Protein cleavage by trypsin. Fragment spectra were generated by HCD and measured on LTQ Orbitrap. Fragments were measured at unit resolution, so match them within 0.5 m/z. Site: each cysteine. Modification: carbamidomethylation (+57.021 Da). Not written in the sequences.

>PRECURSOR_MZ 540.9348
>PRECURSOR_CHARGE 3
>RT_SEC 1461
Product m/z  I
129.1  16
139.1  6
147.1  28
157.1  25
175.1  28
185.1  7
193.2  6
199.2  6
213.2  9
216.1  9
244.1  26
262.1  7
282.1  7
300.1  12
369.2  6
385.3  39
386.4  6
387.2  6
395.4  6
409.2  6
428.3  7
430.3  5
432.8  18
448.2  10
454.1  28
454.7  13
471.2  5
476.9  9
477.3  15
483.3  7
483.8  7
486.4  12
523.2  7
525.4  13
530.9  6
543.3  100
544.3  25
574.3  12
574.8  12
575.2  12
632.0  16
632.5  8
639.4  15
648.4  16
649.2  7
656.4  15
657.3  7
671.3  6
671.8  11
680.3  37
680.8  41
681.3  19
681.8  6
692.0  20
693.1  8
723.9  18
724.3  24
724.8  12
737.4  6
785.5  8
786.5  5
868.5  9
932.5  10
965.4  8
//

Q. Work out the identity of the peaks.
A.
385.3 → y3
193.2 → y3^2
486.4 → y4
543.3 → y5
656.4 → y6
785.5 → y7
932.5 → y8
574.3 → y10^2
632.0 → y11^2
680.8 → y12^2
454.1 → y12^3
262.1 → b3
965.4 → b9
525.4 → y5-H2O
639.4 → y6-NH3
244.1 → b3-H2O
147.1 → a2
157.1 → b2-H2O or y1-H2O
175.1 → y1 or b2
723.9 → y13^2 or b14^2
386.4 → y3+i
544.3 → y5+i
657.3 → y6+i
786.5 → y7+i

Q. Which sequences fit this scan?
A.
#1 SSSPDSKM[Oxidation]ELGTPLR (firm)

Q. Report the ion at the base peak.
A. Peak m/z 543.3 -> y5: the last 5 residues (GTPLR), charge 1+.